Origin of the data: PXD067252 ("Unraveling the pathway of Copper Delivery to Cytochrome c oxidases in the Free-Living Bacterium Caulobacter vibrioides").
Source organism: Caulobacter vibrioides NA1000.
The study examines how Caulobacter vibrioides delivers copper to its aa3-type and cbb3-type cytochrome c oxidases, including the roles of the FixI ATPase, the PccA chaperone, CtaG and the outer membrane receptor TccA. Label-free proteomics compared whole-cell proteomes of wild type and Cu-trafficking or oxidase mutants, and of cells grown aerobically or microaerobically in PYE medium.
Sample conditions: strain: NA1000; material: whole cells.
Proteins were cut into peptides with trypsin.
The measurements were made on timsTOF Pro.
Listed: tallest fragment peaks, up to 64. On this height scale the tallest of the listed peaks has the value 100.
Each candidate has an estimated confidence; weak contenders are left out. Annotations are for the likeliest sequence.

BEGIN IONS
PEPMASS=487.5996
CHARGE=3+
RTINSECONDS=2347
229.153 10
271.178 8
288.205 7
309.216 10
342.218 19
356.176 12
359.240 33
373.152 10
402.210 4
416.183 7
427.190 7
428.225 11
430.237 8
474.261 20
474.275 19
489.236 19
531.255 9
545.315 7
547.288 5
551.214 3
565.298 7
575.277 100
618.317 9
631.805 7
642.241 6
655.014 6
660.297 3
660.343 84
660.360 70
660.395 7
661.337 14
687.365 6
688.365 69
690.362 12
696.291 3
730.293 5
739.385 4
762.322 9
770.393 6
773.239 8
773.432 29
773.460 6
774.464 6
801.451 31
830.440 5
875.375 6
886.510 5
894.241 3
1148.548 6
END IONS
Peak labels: 288.21 -> y2 | 359.24 -> y3 | 474.26 -> y4 | 660.34 -> y5 | 773.43 -> y6 | 886.51 -> y7 | 575.28 -> b5 | 688.37 -> b6 | 801.45 -> b7 | 271.18 -> y2-NH3 | 342.22 -> y3-NH3 | 428.23 -> b4-H2O | 547.29 -> a5 | 373.15 -> int. WDA
Best hit: RSTTELLWDAIR, very high
Mods: none; Elemental formula: C64H105N19O20; Calculated mass: 1459.7783 Da; Share of listed intensity explained: 57%; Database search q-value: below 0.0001; Species: Caulobacter vibrioides